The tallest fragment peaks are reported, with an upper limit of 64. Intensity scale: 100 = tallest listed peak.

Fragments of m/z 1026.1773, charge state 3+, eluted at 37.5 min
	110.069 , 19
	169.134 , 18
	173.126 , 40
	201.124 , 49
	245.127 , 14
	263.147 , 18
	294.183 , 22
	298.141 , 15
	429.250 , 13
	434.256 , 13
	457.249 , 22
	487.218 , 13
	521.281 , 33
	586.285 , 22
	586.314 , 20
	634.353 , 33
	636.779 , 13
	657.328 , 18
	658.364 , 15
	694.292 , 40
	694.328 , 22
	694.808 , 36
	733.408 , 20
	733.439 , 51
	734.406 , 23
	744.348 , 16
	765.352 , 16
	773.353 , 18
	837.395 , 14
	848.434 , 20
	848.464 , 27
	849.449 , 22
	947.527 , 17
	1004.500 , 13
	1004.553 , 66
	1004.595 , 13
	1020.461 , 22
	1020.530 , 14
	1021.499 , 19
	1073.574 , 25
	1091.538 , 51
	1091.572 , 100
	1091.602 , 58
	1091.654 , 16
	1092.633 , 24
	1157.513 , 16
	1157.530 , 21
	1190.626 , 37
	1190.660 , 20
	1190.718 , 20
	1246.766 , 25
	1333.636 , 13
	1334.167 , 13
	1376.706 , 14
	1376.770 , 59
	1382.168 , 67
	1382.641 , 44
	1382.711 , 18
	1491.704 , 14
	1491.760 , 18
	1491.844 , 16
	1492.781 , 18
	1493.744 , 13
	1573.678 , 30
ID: SLLPPVYEASFEHDDWVSGVDVLSATSR - fairly high
Modified residues: none | Molecular formula: C138H206N34O46 | Theoretical neutral mass: 3075.4825 Da | Explained intensity: 39% | Observed mass: 3075.510 Da | Order not shown by the fragments: S1-L2, P5-D14, L23-R28
Ion assignments: [(1091.572, "y11+"), (1382.168, "y25++"), (1004.553, "y10+"), (201.124, "b2+"), (173.126, "a2+"), (1190.626, "y12+"), (634.353, "y6+"), (1073.574, "y11-H2O+"), (294.183, "internal PPV"), (457.249, "internal PPVY"), (586.285, "internal PPVYE"), (733.408, "y7+"), (848.434, "y8+"), (110.069, "immonium H"), (657.328, "internal PPVYEA"), (1491.760, "y14+"), (947.527, "y9+"), (245.127, "y2-NH3+"), (1376.706, "y13+"), (1333.636, "y24++")]

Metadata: Digestion enzyme: trypsin.